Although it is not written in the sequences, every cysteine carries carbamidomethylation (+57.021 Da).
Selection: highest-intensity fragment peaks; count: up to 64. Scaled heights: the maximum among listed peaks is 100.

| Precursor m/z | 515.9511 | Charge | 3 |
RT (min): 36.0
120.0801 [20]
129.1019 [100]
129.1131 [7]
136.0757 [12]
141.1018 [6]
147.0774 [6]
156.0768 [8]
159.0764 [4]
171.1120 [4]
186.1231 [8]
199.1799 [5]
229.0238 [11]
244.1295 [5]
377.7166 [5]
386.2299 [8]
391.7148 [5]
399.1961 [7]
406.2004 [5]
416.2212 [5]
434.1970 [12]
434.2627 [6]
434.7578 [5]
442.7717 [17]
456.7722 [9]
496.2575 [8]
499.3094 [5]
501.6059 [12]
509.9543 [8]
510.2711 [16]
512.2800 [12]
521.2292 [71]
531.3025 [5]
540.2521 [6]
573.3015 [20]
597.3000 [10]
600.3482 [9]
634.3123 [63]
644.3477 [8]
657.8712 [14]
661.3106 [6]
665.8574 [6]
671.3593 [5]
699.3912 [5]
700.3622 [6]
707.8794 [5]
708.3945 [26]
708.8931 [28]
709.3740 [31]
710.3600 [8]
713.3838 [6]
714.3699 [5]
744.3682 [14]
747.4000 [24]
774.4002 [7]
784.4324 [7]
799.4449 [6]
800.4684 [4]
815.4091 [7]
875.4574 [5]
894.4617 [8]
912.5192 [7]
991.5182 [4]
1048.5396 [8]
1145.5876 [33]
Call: KSGKPGPFLLSGSRD, probability 99%
Modified residues: none; Elemental formula: C68H112N20O21; Calculated monoisotopic mass: 1544.8311 Da; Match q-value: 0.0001; Source protein: Platelet-activating factor acetylhydrolase IB subunit beta (PAFAH1B1, P43034); Position in protein: 303-317; Organism: Homo sapiens
Identified fragments:
* 434.1970 = y4
* 521.2292 = y5
* 634.3123 = y6
* 747.4000 = y7
* 894.4617 = y8
* 991.5182 = y9
* 496.2575 = y9++
* 1048.5396 = y10
* 1145.5876 = y11
* 573.3015 = y11++
* 665.8574 = y13++
* 709.3740 = y14++
* 799.4449 = b8
* 912.5192 = b9
* 456.7722 = b9++
* 700.3622 = y14-H2O++
* 391.7148 = b8-NH3++
* 509.9543 = precursor-H2O+++
* 510.2711 = precursor-NH3+++
* 186.1231 = GK internal
* 120.0801 = imm(F)
* 129.1131 = imm(R)

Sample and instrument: The sample material stems from Homo sapiens. Sample conditions: material: frontal cortex; clinical group: Alzheimer's disease. Proteolytic enzyme: Lys-N. Measured on Orbitrap Eclipse (HCD).